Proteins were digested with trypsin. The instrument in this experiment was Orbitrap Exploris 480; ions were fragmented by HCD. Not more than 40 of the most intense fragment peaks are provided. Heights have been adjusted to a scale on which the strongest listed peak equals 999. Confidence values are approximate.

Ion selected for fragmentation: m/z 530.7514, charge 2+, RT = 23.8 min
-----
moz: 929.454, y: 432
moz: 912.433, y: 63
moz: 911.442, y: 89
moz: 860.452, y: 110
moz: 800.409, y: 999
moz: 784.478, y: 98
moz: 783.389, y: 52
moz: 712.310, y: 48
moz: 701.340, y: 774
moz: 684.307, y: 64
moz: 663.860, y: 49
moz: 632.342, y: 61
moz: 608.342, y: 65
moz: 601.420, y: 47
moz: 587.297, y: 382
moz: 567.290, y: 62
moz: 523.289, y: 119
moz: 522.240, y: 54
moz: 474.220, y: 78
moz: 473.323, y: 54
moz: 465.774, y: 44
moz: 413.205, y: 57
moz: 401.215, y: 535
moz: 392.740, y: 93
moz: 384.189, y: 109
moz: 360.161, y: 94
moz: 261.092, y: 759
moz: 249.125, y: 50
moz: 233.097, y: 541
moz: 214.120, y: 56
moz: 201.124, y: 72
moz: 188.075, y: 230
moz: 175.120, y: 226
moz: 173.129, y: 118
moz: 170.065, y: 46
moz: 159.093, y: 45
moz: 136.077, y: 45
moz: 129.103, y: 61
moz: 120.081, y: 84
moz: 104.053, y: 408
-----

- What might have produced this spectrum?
  MEVNWPER, probability 99%

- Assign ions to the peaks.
    800.409 y(6)
  701.340 y(5)
  261.092 b(2)
  233.097 a(2)
  401.215 y(3)
  929.454 y(7)
  104.053 immonium M
  587.297 y(4)
  175.120 y(1)
  384.189 y(3)-NH3
  360.161 b(3)
  911.442 y(7)-H2O
  684.307 y(5)-NH3
  912.433 y(7)-NH3
  214.120 VN internal
  522.240 precursor-NH3++
  783.389 y(6)-NH3
  159.093 immonium W

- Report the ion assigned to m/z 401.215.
  Peak m/z 401.215 -> y(3): the last 3 residues (PER), charge 1+.